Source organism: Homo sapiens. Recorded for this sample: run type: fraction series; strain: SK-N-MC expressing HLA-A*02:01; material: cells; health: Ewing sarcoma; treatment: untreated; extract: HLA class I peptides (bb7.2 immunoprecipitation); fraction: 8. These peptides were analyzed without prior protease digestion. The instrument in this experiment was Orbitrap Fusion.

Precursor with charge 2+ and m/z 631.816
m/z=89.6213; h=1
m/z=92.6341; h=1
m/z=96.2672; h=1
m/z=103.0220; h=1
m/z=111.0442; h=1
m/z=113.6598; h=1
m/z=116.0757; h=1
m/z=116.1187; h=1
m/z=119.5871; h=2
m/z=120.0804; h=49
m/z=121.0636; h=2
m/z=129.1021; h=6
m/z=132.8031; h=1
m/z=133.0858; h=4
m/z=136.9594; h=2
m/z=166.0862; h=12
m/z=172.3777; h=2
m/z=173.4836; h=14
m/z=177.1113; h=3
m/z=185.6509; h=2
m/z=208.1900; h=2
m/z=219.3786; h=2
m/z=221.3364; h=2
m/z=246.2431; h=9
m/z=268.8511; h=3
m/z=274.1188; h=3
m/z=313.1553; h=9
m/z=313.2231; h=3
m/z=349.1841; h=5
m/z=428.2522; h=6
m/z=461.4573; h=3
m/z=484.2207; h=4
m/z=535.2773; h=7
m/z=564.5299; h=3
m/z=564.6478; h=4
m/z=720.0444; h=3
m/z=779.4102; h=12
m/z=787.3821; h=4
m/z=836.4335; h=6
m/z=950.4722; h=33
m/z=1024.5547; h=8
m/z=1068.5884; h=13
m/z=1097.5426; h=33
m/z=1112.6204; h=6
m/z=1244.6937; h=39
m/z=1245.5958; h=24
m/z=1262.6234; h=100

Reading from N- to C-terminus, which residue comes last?
Phenylalanine (F).

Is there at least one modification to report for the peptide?
No.

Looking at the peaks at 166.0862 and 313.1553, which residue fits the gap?
Difference 147.0691, in line with phenylalanine (F) (residue mass 147.0684).

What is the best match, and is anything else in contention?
{"KIADFGFGNFF": "99%"}

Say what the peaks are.
Imm-F (120.0804); y1 (166.0862); y2 (313.1553); b3 (313.2231); b4 (428.2522); y4 (484.2207); b7 (779.4102); b8 (836.4335); b9 (950.4722); b10 (1097.5426); precursor (1262.6234)

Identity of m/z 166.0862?
m/z 166.0862 is assigned as y1, that is, the last residue (F), charge 1+.